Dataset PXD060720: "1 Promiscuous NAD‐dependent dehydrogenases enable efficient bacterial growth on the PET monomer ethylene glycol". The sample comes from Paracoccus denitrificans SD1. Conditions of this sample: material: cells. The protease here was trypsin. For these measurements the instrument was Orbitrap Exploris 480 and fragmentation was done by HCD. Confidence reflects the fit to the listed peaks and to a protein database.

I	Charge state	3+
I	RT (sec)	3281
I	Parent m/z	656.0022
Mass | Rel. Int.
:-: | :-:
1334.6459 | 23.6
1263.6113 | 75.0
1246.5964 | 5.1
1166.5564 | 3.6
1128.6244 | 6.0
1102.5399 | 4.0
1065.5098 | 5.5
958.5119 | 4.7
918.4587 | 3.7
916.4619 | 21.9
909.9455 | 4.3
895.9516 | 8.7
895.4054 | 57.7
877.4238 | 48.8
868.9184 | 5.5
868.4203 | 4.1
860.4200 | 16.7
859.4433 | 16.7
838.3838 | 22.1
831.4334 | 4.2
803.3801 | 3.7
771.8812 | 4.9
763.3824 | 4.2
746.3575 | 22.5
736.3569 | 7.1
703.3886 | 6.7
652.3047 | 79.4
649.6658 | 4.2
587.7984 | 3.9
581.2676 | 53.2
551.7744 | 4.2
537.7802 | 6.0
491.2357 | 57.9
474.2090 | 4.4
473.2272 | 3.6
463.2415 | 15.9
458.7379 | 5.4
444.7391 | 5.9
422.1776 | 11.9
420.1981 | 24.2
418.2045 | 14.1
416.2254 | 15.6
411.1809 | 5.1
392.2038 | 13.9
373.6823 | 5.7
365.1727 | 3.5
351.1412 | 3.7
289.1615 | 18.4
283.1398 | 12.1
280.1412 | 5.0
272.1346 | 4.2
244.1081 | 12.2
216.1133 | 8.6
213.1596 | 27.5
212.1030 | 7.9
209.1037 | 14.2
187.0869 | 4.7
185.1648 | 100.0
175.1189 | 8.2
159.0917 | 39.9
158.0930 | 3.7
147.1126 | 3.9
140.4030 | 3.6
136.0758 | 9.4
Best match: LVPNAHAPTGIGWAYENR, probability 99%
Chemical formula: C89H132N26O25; Error: -0.5 ppm; Organism: Paracoccus denitrificans; Observed mass: 1964.985 Da; Stretches of unproven order: L1-V2, P3-N4
Peaks accounted for: 175.1189: y1+, 289.1615: y2+, 418.2045: y3+, 581.2676: y4+, 652.3047: y5+, 838.3838: y6+, 895.4054: y7+, 1065.5098: y9+, 1166.5564: y10+, 1263.6113: y11+, 1334.6459: y12+, 736.3569: y13++, 771.8812: y14++, 877.4238: y16++, 213.1596: b2+, 703.3886: b7+, 958.5119: b10+, 1128.6244: b12+, 158.0930: y1-NH3+, 272.1346: y2-NH3+, 411.1809: y6-NH3++, 868.4203: y16-H2O++, 868.9184: y16-NH3++, 185.1648: a2+, 209.1037: AH internal, 212.1030: PN internal, 216.1133: GW-CO internal, 244.1081: GW internal, 280.1412: AHA internal, 283.1398: PNA internal, 420.1981: PNAH internal, 491.2357: PNAHA internal, 136.0758: imm(Y), 159.0917: imm(W)